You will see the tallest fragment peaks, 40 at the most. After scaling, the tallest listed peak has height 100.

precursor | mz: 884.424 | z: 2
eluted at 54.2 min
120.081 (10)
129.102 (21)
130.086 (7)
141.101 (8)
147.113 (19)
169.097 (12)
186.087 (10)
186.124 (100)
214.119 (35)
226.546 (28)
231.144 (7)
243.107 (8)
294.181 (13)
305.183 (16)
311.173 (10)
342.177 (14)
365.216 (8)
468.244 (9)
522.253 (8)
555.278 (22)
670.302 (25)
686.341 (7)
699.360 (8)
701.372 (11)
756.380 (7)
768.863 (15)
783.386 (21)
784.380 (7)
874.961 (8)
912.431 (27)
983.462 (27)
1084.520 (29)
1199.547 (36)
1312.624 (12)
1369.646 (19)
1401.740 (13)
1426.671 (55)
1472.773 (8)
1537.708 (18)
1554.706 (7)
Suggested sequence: NVQGGLDTAEIDSYSAK, 0.99
Elemental formula: C74H118N20O30
Monoisotopic mass: 1766.8323 Da
Matched intensity: 75%
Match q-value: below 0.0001
Source protein: Glucose-6-phosphate isomerase (pgi, H9UDI4)
Neutral mass: 1766.833 Da
Stretches of unproven order: N1-V2, S15-A16
What each peak is: 147.113 y1, 305.183 y3, 468.244 y4, 555.278 y5, 670.302 y6, 783.386 y7, 912.431 y8, 983.462 y9, 1084.520 y10, 1199.547 y11, 1312.624 y12, 1369.646 y13, 1426.671 y14, 214.119 b2, 342.177 b3, 129.102 y1-18, 130.086 y1-17, 1537.708 y15-17, 768.863 y15-18^2+, 186.124 a2, 186.087 internal QG, 243.107 internal QGG

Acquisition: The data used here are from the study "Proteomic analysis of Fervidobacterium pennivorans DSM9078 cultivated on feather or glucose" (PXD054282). The sample was prepared from Fervidobacterium pennivorans DSM 9078. Sample details: strain: DSM 9078; genome: CP003260. The protease used was trypsin. Which instrument? Orbitrap Exploris 480.